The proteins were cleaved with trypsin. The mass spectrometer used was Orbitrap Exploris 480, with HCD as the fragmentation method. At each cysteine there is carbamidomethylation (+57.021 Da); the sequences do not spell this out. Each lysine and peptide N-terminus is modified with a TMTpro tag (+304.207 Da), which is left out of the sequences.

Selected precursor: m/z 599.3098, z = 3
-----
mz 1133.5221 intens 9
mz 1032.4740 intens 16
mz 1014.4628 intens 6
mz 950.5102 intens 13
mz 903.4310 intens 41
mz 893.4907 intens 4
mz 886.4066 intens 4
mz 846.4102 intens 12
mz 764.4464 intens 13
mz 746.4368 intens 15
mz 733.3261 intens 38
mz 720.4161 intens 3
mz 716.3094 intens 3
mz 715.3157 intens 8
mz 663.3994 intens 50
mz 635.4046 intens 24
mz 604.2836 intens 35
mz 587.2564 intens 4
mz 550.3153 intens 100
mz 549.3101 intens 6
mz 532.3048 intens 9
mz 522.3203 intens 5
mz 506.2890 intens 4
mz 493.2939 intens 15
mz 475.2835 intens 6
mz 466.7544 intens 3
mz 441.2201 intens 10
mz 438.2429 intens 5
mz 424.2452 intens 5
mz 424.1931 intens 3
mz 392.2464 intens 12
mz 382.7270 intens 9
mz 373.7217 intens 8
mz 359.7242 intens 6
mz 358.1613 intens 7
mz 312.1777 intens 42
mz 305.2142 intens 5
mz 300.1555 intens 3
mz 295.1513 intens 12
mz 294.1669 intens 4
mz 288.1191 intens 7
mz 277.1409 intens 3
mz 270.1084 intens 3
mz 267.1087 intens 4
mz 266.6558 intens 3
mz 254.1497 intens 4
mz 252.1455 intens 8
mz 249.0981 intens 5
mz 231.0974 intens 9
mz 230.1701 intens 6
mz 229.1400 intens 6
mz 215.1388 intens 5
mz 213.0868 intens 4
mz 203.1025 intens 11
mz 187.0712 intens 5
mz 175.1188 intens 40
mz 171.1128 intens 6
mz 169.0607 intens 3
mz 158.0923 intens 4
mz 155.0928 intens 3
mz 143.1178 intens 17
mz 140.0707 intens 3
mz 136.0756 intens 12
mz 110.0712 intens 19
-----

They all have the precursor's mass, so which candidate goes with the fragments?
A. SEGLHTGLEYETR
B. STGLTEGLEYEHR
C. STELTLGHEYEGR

(B)
b and y ions with a match: 3 for A, 16 for B and 4 for C.

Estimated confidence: confident
Ions assigned:
m/z 550.3153: b3
m/z 663.3994: b4
m/z 312.1777: y2
m/z 903.4310: y7
m/z 175.1188: y1
m/z 733.3261: y5
m/z 604.2836: y4
m/z 635.4046: a4
m/z 110.0712: imm. H
m/z 143.1178: internal GL-CO
m/z 1032.4740: y8
m/z 746.4368: b5-H2O
m/z 493.2939: b2
m/z 950.5102: b7
m/z 764.4464: b5
m/z 392.2464: b1
m/z 295.1513: y2-NH3
m/z 136.0756: imm. Y
m/z 846.4102: y6
m/z 203.1025: internal TE-CO
m/z 441.2201: y3
m/z 1133.5221: y9
m/z 231.0974: internal TE
m/z 532.3048: b3-H2O
m/z 715.3157: y5-H2O
m/z 288.1191: internal TEG
m/z 358.1613: y5-H2O(2+)
m/z 171.1128: internal GL
m/z 1014.4628: y8-H2O
m/z 475.2835: b2-H2O
m/z 305.2142: whole tag
m/z 522.3203: a3
m/z 215.1388: internal LT
m/z 187.0712: internal EG
m/z 249.0981: internal EH-H2O
m/z 213.0868: internal TE-H2O
m/z 267.1087: internal EH
m/z 886.4066: y7-NH3
m/z 158.0923: y1-NH3
m/z 893.4907: b6
m/z 294.1669: y2-H2O
m/z 587.2564: y4-NH3
m/z 424.1931: y3-NH3
m/z 300.1555: internal EGL
m/z 169.0607: internal EG-H2O
m/z 270.1084: internal TEG-H2O